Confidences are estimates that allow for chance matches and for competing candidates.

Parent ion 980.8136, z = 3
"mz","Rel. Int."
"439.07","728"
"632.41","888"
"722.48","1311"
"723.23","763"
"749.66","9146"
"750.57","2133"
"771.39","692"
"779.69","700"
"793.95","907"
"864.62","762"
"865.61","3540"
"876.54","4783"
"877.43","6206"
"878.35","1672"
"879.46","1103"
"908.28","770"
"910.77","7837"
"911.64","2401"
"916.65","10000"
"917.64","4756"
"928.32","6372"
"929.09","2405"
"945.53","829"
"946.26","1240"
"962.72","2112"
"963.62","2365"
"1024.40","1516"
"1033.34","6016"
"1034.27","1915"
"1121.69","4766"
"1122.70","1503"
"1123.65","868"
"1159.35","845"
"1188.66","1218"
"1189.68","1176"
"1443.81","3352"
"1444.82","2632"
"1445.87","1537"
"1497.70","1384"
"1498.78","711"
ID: RPTTPAPTPTTPPQPPDPSQPPPGPM(ox)QH (probable, 90%)
Elemental formula: C129H198N36O41S | Calculated mass: 2939.4236 Da | Precursor mass error: -1.6 ppm | Backbone bonds with an ion: 7 of 27 | From protein: E3 ubiquitin-protein ligase PPP1R11 (Ppp1r11, Q8K1L5) | Residues: 104-131
Annotation: b14++ 722.48; y14++ 749.66; b15++ 771.39; y7 779.69; y8 876.54; b17++ 877.43; y17++ 910.77; b18-H2O++ 916.65; b20++ 1033.34; b11 1121.69; b11 iso1 1122.70; y22++ 1159.35; y11 1188.66; b14 1443.81; b14 iso1 1444.82; y14 1497.70; y14 iso1 1498.78

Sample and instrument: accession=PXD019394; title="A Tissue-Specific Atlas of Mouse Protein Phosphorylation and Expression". The biological source of the sample is Mus musculus. Recorded for this sample: run type: fraction series; material: brain; extract: whole proteome, in-gel tryptic digest; fraction: 11. The protease here was trypsin. Note that the data were acquired on LTQ Orbitrap with CID fragmentation. Fragments were measured at unit resolution, so match them within 0.5 m/z.